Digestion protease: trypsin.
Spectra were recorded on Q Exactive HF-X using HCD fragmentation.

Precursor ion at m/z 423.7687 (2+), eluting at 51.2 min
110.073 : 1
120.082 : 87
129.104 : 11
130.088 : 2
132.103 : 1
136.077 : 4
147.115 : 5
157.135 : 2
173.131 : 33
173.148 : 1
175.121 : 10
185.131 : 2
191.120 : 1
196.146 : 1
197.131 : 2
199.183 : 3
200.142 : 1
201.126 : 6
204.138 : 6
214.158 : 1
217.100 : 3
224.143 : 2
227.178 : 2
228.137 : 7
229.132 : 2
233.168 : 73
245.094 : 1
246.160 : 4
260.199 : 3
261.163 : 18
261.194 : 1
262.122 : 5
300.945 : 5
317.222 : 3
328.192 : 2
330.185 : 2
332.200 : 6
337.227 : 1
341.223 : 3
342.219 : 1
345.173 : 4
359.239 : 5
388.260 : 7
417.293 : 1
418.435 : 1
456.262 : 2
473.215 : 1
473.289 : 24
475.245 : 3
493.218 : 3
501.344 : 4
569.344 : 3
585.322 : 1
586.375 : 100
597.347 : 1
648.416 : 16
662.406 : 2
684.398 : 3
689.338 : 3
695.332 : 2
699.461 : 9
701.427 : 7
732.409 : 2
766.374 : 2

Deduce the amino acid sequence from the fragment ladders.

Charge 2+ and m/z 423.7687 put the neutral mass of the precursor at 845.523 Da.

y series, C-terminal end first, starting from the mass of water plus a proton (19.018):
y1 175.121: +156.103 = R
y2 246.160: +71.039 = A
y4 473.289: +227.129 = possibly A + R, or L/I + N, or Q + V
y5 586.375: +113.086 = L/I
y6 699.461: +113.086 = L/I
Gap from the last y ion to MH+: 147.07 = F

What the steps support is FLL{227.129}AR; they leave the rest open. Leu and Ile weigh the same, so both are written L.

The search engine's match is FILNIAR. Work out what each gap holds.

NI weighs 227.127, for the gap of 227.129.
The peptide's calculated mass is 845.512 Da.

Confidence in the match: very strong, 99%
Annotated peaks: y1 at 175.121 | y2 at 246.160 | y4 at 473.289 | y5 at 586.375 | y6 at 699.461 | b2 at 261.163 | y2-NH3 at 229.132 | y3-NH3 at 342.219 | y4-NH3 at 456.262 | y5-NH3 at 569.344 | a2 at 233.168 | internal IA-CO at 157.135 | internal IA at 185.131 | internal IL-CO at 199.183 | internal LN-CO at 200.142 | internal IL at 227.178 | internal LN at 228.137 | internal ILN at 341.223 | imm. F at 120.082